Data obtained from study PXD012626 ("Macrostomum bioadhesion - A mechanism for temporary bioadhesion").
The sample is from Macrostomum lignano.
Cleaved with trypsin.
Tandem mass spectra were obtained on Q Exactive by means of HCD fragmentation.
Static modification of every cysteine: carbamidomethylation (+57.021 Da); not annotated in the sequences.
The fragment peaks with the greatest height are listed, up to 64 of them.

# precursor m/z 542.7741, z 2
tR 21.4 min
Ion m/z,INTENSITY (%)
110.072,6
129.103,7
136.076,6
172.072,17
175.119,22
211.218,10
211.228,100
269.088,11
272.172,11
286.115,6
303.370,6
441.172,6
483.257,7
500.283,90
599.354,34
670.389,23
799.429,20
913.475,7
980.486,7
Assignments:
y(1): 175.119
y(4): 500.283
y(5): 599.354
y(6): 670.389
y(7): 799.429
y(8): 913.475
b(2): 172.072
b(3): 286.115
y(4)-NH3: 483.257
b(3)-NH3: 269.088
Hits:
* NGNEAVPVER: 99%
Mods: none
Formula: C44H73N15O17
Precursor mass error: +2.5 ppm
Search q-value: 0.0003
Measured neutral mass: 1083.534 Da
Residues whose order the peaks leave open: N1-G2, P7-E9